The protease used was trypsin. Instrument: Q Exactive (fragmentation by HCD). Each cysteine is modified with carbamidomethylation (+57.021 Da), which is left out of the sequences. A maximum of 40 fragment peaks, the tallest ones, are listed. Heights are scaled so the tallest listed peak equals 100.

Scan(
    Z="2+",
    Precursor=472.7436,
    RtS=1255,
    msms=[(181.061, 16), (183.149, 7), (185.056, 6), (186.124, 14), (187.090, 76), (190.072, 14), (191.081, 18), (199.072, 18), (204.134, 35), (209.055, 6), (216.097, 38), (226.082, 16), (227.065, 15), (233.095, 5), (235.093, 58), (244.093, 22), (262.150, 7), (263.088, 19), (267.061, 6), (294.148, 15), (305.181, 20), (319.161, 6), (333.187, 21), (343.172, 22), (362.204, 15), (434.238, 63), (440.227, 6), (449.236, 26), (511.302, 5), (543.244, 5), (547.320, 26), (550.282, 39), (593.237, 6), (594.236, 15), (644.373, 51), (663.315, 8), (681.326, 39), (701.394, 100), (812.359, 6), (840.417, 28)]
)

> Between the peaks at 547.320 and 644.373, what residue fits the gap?
The gap equals 97.053 and corresponds to proline (P), which has a residue mass of 97.053.

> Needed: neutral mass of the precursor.
(m/z − 1.00728) × 2 = 943.473 Da.

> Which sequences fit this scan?
NEGPLTASR
How sure: very high, 99%

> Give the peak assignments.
{"a2": 216.10, "b2-H2O": 226.08, "b2-NH3": 227.07, "b2": 244.09, "y2": 262.15, "y3": 333.19, "y4": 434.24, "y5": 547.32, "y6": 644.37, "y7": 701.39}
Likely also present: MMMTSGTGK, 2+, precursor 472.21. Ions: y2 204.13, b2 263.09, y3 305.18, y4 362.20, y5 449.24, y6 550.28, y7 681.33, y8 812.36